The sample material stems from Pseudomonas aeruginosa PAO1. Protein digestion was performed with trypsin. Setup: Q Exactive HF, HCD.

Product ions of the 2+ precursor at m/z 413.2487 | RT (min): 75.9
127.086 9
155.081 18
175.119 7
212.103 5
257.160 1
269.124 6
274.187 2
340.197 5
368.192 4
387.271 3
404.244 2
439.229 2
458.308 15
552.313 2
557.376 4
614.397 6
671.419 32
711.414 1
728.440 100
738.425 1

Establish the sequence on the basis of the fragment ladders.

Precursor m/z 413.2487, charge 2+, neutral mass 824.483 Da.

y series (read from the C-terminus; start 19.018, water plus a proton):
y1 175.119: +156.101 = R
y2 274.187: +99.068 = V
y3 387.271: +113.084 = L/I
y4 458.308: +71.037 = A
y5 557.376: +99.068 = V
y6 614.397: +57.021 = G
y7 671.419: +57.022 = G
y8 728.440: +57.021 = G
How far from the last y ion to MH+? 97.05 = P

In the b series, reading runs from the N-terminus and begins at a proton (1.007):
b2 155.081: +154.074 = a gap that could be G + P
b3 212.103: +57.022 = G
b4 269.124: +57.021 = G
b5 368.192: +99.068 = V
b6 439.229: +71.037 = A
b7 552.313: +113.084 = L/I
From the final b ion to the whole peptide (MH+ minus water): 255.17 = a gap that could be R + V

Match = PGGGVALVR, mass (calc.) = 824.487 Da. The ladders do not distinguish L from I.

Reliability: confident
Labelled peaks: {"127.086": "a2", "155.081": "b2", "175.119": "y1", "212.103": "b3", "257.160": "y2-NH3", "269.124": "b4", "274.187": "y2", "340.197": "a5", "368.192": "b5", "387.271": "y3", "404.244": "p-H2O^2", "439.229": "b6", "458.308": "y4", "552.313": "b7", "557.376": "y5", "614.397": "y6", "671.419": "y7", "711.414": "y8-NH3", "728.440": "y8"}